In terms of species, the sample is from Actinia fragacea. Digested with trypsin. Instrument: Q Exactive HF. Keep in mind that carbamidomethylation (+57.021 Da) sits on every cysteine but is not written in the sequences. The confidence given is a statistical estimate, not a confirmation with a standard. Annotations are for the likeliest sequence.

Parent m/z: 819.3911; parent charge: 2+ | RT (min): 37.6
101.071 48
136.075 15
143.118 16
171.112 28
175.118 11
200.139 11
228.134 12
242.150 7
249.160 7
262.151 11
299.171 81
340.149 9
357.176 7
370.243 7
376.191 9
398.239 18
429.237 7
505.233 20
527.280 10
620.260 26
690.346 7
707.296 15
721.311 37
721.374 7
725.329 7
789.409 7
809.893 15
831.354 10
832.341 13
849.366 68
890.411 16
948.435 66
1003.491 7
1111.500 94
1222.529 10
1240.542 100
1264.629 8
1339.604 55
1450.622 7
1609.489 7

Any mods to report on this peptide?
No modifications to list.

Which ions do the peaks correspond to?
1240.542: y10
1111.500: y9
299.171: b3
849.366: y7
948.435: y8
1339.604: y11
101.071: imm. Q
721.311: y6
171.112: b2
620.260: y5
505.233: y4
398.239: b4
143.118: a2
136.075: imm. Y
832.341: y7-NH3
228.134: int. QV
200.139: int. QV-CO
262.151: y2
175.118: y1
1222.529: y10-H2O
831.354: y7-H2O
527.280: b5
376.191: y3
357.176: int. QVE
242.150: int. LQ
725.329: y12-H2O^2
789.409: b7
370.243: a4
690.346: b6

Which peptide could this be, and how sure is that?
  GLQVEYVQTDENSR 99%

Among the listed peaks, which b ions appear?
b2, b3, b4, b5, b6 and b7.

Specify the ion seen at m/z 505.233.
For m/z 505.233, the assignment is y4: the last 4 residues (ENSR), charge 1+.

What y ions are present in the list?
y1, y2, y3, y4, y5, y6, y7, y8, y9, y10 and y11.